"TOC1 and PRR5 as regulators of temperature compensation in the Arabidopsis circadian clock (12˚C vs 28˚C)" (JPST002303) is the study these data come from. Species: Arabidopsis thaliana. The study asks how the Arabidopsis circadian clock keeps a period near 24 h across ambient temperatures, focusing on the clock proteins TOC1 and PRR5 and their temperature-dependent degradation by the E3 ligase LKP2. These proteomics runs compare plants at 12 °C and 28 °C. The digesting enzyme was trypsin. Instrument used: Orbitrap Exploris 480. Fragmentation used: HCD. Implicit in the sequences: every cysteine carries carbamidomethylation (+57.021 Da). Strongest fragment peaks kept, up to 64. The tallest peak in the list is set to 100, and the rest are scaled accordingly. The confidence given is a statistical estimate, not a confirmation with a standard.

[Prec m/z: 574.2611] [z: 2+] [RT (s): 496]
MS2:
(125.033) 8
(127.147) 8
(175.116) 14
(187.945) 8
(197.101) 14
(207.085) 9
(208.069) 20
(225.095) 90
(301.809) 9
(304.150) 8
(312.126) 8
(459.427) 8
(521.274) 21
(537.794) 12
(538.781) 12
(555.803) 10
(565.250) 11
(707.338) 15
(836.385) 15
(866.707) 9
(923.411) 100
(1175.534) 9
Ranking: {"SHSEADQFAR": "high"}
Theoretical neutral mass: 1146.5054 Da; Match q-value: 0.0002
Peak labels:
y1+ 175.116
y4+ 521.274
y6+ 707.338
y7+ 836.385
y8+ 923.411
b2+ 225.095
b3+ 312.126
b2-H2O+ 207.085
a2+ 197.101
parent-H2O++ 565.250